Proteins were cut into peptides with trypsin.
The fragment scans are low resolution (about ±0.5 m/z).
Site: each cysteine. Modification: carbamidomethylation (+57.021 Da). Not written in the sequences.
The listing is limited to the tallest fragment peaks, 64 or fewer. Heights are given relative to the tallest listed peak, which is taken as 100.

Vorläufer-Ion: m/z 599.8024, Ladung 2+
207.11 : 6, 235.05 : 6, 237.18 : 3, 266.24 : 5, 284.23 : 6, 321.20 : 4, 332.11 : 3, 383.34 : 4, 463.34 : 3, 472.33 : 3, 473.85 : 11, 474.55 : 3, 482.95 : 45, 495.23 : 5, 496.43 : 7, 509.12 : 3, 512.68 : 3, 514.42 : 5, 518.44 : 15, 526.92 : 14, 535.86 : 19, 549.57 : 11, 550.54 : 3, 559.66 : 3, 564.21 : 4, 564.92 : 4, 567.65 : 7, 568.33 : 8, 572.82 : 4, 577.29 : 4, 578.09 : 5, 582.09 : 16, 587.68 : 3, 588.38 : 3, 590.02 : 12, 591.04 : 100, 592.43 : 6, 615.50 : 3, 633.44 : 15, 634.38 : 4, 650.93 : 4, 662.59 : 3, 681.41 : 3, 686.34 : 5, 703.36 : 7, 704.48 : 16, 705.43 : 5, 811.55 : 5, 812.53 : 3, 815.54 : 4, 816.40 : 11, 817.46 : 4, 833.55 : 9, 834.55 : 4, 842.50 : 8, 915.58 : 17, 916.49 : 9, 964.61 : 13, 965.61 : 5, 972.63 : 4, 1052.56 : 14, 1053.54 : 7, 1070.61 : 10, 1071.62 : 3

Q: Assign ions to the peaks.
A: y2 +HK = 284.23; y3 +V = 383.34; y4 +L = 496.43; y5 +H = 633.44; y6 +A = 704.48; y7 +E = 833.55; y8 +M = 964.61; y8^2 = 482.95; y9^2 +A = 518.44; b4 = 495.23; b6 +AH = 703.36; b7 +L = 816.40; b8 +V = 915.58; b9 +H = 1052.56; b9^2 = 526.92; y2-18 = 266.24; y7-18 = 815.54; y8-18^2 = 473.85; a2 = 207.11; parent-18^2 = 591.04; y5 13C = 634.38; y6 13C = 705.43; b7 13C = 817.46; y7 13C = 834.55; b8 13C = 916.49; y8 13C = 965.61; b9 13C = 1053.54

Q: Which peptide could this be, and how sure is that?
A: {"YAMEAHLVHK": "very strong"}

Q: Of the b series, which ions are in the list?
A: b4, b6, b7, b8 and b9.

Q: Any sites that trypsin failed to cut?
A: Missed cleavages: none.